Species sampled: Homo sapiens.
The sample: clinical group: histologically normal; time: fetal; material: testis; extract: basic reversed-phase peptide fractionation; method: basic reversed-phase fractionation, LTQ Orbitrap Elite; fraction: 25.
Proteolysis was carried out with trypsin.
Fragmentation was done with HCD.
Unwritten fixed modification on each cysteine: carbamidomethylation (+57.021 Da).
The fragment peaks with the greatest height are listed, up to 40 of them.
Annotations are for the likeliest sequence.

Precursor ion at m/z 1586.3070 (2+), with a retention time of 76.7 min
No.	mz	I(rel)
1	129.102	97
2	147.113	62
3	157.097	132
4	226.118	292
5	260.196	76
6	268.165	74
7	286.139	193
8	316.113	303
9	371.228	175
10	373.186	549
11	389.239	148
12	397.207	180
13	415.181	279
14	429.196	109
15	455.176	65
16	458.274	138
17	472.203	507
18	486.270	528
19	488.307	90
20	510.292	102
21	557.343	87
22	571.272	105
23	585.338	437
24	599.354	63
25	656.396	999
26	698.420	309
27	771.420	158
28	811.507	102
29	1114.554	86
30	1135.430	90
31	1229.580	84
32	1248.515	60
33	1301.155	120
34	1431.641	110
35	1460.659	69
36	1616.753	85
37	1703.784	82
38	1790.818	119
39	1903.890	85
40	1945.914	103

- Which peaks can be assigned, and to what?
  129.102 = a1, 147.113 = y1, 157.097 = b1, 226.118 = internal PQ, 260.196 = y2, 268.165 = internal PAV, 286.139 = b2, 316.113 = internal EEG, 371.228 = y3-H2O, 373.186 = internal PQF, 389.239 = y3, 397.207 = internal PAVE, 415.181 = b3, 472.203 = b4, 486.270 = internal PQFL, 488.307 = y4, 510.292 = internal PAVEL, 571.272 = b5, 585.338 = internal PQFLV, 656.396 = y6, 698.420 = internal PQFLVL, 771.420 = y7, 1114.554 = y10, 1229.580 = y11, 1301.155 = y24++, 1431.641 = y13, 1616.753 = y15, 1703.784 = y16, 1790.818 = y17, 1903.890 = y18

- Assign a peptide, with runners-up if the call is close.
  [Carbamyl]-IEEGVPQFLVLISSGKSDDEVDDPAVELK [0.99]

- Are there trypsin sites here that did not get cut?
  1 missed: after K16.